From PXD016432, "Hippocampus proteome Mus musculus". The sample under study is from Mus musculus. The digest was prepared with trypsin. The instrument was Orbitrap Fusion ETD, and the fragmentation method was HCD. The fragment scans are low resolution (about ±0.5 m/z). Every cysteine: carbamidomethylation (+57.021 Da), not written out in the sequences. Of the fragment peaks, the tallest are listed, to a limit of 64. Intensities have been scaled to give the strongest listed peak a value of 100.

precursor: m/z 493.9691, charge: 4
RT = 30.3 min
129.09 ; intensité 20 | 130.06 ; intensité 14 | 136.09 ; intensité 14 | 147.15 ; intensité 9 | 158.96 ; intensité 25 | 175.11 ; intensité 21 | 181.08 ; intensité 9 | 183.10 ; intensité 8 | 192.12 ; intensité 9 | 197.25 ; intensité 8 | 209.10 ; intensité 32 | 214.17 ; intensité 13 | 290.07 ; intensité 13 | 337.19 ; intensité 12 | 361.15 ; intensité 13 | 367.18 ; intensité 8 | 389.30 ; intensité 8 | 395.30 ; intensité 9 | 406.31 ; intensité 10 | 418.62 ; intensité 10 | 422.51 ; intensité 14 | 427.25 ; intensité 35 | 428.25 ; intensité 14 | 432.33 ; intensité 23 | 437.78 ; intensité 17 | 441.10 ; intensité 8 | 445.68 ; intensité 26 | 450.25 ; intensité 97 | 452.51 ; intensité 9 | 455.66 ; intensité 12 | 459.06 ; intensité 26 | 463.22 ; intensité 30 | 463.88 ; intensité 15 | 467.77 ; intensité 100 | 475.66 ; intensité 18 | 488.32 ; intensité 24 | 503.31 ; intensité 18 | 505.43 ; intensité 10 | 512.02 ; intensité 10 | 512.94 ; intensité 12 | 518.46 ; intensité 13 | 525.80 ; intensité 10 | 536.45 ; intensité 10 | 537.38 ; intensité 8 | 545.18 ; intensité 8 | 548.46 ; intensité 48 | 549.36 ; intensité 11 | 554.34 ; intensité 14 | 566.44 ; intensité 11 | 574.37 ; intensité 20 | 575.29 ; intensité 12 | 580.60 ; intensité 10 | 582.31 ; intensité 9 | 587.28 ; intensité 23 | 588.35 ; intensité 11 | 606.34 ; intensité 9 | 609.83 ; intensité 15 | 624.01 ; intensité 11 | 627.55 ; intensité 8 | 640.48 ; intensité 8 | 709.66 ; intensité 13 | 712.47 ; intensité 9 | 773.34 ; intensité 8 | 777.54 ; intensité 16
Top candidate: unassigned